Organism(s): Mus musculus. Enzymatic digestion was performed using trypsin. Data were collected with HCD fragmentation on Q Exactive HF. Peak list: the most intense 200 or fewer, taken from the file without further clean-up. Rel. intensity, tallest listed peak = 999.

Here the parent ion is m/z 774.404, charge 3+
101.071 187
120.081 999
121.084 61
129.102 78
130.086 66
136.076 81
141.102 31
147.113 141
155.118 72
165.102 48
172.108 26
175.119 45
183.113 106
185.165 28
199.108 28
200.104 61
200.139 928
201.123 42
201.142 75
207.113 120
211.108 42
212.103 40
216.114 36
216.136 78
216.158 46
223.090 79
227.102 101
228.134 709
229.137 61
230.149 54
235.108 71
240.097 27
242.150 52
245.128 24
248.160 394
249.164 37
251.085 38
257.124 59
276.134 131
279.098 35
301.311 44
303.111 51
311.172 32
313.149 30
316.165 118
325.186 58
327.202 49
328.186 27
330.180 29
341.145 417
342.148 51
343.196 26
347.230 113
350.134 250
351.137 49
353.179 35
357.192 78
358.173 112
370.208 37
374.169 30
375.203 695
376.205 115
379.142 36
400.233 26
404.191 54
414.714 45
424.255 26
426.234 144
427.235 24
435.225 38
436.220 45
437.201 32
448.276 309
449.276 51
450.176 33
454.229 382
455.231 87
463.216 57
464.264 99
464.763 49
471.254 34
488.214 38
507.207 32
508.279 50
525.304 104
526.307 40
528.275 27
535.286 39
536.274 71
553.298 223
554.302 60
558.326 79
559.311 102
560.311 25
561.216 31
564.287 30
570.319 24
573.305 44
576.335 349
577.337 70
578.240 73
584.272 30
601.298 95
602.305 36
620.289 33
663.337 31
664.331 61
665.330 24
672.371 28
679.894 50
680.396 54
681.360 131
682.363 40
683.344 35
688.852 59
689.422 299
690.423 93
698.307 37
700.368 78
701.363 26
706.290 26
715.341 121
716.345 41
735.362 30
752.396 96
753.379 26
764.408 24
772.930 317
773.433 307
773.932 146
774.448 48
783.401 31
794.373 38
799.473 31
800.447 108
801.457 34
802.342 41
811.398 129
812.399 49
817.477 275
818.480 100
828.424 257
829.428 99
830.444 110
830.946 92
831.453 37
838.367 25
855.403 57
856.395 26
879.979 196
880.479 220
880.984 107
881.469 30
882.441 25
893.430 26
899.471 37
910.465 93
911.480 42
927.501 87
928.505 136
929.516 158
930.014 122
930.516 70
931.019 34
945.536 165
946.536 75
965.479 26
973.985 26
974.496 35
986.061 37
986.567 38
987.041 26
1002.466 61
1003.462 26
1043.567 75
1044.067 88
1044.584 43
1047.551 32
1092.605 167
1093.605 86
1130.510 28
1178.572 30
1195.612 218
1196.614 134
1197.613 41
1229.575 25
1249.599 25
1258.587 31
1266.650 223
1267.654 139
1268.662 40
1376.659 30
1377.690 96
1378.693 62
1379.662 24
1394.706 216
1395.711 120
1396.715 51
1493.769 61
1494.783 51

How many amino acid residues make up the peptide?
Residue count: 20.

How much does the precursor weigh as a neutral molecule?
From (m/z − 1.00728) × 3 we get 2320.190 Da.

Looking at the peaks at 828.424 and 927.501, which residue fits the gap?
The spacing comes out at 99.077. That corresponds to valine (V), residue mass 99.068.

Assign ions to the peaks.
ion	m/z
imm. Q	101.071
imm. F	120.081
imm. F iso1	121.084
y1-H2O	129.102
y1-NH3	130.086
y1	147.113
int(QA-CO)	172.108
int(TV-H2O)	183.113
int(PE-CO)	199.108
int(QA)	200.104
a2	200.139
int(TV)	201.123
a2 iso1	201.142
b2-NH3	211.108
int(CF-CO)	223.090
int(PE)	227.102
b2	228.134
b2 iso1	229.137
y2-H2O	230.149
int(QI)	242.150
int(FP)	245.128
y2	248.160
y2 iso1	249.164
int(CF)	251.085
int(QQ)	257.124
int(FQ)	276.134
int(QAC)	303.111
int(IQT-H2O)	325.186
int(NLV)	327.202
int(PEN)	341.145
int(PEN) iso1	342.148
int(IQT)	343.196
y3	347.230
b3-H2O	357.192
b3-NH3	358.173
int(QQI)	370.208
int(FPE)	374.169
b3	375.203
b3 iso1	376.205
int(CFQ)	379.142
y7-H2O++	400.233
int(FQQ)	404.191
y4	448.276
y4 iso1	449.276
int(PENL)	454.229
int(PENL) iso1	455.231
y8-H2O++	464.264
y8-H2O++ iso1	464.763
int(QIQT)	471.254
int(FPEN)	488.214
int(PENLV)	553.298
int(PENLV) iso1	554.302
y5-H2O	558.326
y5-NH3	559.311
y5-NH3 iso1	560.311
a5	573.305
y5	576.335
y5 iso1	577.337
b5-NH3	584.272
b5	601.298
b5 iso1	602.305
int(PENLVQ)	681.360
int(PENLVQ) iso1	682.363
y12-H2O++	688.852
y6	689.422
y6 iso1	690.423
b6	715.341
b6 iso1	716.345
y7-H2O	799.473
y7-NH3	800.447
y7-NH3 iso1	801.457
b7-NH3	811.398
b7-NH3 iso1	812.399
y7	817.477
y7 iso1	818.480
b7	828.424
b7 iso1	829.428
b8-NH3	910.465
b8	927.501
y8-NH3	928.505
y8-NH3 iso1	929.516
y8-NH3 iso2	930.516
y8	945.536
y8 iso1	946.536
y9	1092.605
y9 iso1	1093.605
y10	1195.612
y10 iso1	1196.614
y10 iso2	1197.613
y11	1266.650
y11 iso1	1267.654
y11 iso2	1268.662
b12	1376.659
y12-NH3	1377.690
y12-NH3 iso1	1378.693
y12	1394.706
y12 iso1	1395.711
y12 iso2	1396.715
y13	1493.769
y13 iso1	1494.783

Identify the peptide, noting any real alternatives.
{"NLFPENLVQACFQQIQTVTK": "near certain, 99%"}